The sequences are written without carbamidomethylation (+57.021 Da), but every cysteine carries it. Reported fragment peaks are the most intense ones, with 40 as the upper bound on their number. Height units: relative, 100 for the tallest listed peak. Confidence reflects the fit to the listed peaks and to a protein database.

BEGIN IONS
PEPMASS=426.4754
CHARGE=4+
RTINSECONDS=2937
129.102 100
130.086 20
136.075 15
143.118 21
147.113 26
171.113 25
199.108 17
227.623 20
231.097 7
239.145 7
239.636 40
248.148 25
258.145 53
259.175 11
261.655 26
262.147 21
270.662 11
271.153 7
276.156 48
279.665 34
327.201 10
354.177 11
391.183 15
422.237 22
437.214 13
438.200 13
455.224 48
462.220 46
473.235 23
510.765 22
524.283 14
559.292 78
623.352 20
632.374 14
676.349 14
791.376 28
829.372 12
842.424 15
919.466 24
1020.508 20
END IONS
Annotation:
mz,ion
129.102,y1-H2O
559.292,y10^2+
258.145,b2
276.156,y2
455.224,b4-H2O
462.220,y4
791.376,y7
147.113,y1
171.113,PT-CO internal
919.466,y8
473.235,b4
510.765,y9^2+
1020.508,y9
130.086,y1-NH3
199.108,PT internal
391.183,y3
676.349,y6
354.177,b3-H2O
327.201,PTK internal
ID: EKNTLPTKDTIADEK 99%
Molecular formula: C72H123N19O28
Calculated monoisotopic mass: 1701.8785 Da
Precursor error: -3.5 ppm
Cleavages seen: 11 of 14
Measured neutral mass: 1701.872 Da
Order taken from the database: E1-K2, N3-T4, T10-I11

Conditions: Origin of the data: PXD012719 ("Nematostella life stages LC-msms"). Organism of origin: Nematostella vectensis. enzyme=trypsin. Note that the data were acquired on Q Exactive with HCD fragmentation.